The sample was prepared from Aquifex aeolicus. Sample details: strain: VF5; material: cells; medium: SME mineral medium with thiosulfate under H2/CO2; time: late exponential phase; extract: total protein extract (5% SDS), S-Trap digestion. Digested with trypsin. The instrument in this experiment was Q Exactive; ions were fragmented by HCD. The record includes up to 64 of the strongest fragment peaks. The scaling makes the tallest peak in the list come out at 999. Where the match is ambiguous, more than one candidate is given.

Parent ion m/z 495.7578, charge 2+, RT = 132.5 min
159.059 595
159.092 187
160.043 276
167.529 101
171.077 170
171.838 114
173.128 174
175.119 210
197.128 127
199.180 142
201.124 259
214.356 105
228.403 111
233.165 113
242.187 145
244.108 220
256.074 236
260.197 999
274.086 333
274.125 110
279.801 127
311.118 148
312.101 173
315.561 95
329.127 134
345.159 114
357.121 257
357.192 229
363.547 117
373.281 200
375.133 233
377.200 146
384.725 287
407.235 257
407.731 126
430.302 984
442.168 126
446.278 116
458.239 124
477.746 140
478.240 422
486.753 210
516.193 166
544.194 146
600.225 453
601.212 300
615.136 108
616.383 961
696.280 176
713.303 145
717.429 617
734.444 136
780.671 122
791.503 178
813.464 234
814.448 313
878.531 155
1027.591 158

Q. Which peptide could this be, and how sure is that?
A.
#1 [Formyl]-MNTWGLIK [0.90]

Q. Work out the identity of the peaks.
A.
260.197,y2
373.281,y3
430.302,y4
616.383,y5
717.429,y6
160.043,b1
274.086,b2
375.133,b3
242.187,y2-H2O
813.464,y7-H2O
814.448,y7-NH3
407.235,y7-H2O++
407.731,y7-NH3++
256.074,b2-H2O
357.121,b3-H2O
600.225,b5-H2O
601.212,b5-NH3
713.303,b6-H2O
486.753,prec-H2O++
244.108,int WG
357.192,int WGL
458.239,int TWGL
159.092,imm. W

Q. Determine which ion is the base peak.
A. Ion: y2. m/z: 260.197. Corresponds to the last 2 residues (IK), charge 1+.